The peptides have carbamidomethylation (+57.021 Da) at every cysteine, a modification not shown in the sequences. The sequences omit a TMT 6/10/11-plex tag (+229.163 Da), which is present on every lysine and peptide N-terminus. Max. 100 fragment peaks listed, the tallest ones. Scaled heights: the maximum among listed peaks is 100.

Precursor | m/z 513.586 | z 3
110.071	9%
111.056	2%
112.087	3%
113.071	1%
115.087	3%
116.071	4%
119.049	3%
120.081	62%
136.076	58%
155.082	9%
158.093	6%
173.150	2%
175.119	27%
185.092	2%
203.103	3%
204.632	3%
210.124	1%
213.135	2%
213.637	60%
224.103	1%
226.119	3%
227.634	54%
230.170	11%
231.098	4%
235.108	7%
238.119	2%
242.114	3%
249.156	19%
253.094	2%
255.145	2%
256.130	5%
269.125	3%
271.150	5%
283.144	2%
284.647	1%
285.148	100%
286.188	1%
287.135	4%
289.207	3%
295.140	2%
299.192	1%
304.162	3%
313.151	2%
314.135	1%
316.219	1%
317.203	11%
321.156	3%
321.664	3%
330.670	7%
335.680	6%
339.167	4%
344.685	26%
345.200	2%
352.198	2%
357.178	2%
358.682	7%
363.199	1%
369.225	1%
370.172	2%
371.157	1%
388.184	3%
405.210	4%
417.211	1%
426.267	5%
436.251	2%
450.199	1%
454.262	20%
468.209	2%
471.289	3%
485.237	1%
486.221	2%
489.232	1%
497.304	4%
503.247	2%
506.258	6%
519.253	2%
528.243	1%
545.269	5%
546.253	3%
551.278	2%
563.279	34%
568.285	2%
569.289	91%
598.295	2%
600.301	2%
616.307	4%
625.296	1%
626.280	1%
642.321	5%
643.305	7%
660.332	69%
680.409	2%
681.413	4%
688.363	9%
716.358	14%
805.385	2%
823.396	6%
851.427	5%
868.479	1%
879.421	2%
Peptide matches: {"SHDFYPGTTER": "confident"}
Molecular formula: C65[13C]4H100N17[15N]O22 | Theoretical neutral mass: 1537.7364 Da | Matched intensity: 76% | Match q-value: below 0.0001 | Neutral mass: 1537.736 Da
Ions assigned:
* 175.119 = y1
* 304.162 = y2
* 405.210 = y3
* 506.258 = y4
* 563.279 = y5
* 660.332 = y6
* 330.670 = y6^2
* 823.396 = y7
* 317.203 = b1
* 454.262 = b2
* 227.634 = b2^2
* 569.289 = b3
* 285.148 = b3^2
* 716.358 = b4
* 358.682 = b4^2
* 879.421 = b5
* 158.093 = y1-NH3
* 287.135 = y2-NH3
* 388.184 = y3-NH3
* 489.232 = y4-NH3
* 545.269 = y5-H2O
* 546.253 = y5-NH3
* 642.321 = y6-H2O
* 643.305 = y6-NH3
* 321.664 = y6-H2O^2
* 805.385 = y7-H2O
* 436.251 = b2-H2O
* 551.278 = b3-H2O
* 289.207 = a1
* 426.267 = a2
* 688.363 = a4
* 851.427 = a5
* 155.082 = internal PG
* 185.092 = internal TT-H2O
* 203.103 = internal TT
* 231.098 = internal TE
* 238.119 = internal PGT-H2O
* 253.094 = internal HD
* 256.130 = internal PGT
* 357.178 = internal PGTT
* 486.221 = internal PGTTE
* 110.071 = Imm-H
* 112.087 = Imm-R-NH3
* 120.081 = Imm-F
* 136.076 = Imm-Y
* 230.170 = cleaved tag

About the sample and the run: Organism(s): Drosophila melanogaster. The sample: extract: iPOND streptavidin pull-down of EdU-labelled nascent chromatin; multiplexed conditions: EdU pulse and thymidine chase replicates. Enzyme used for proteolysis: trypsin. MS2 fragmentation method: HCD.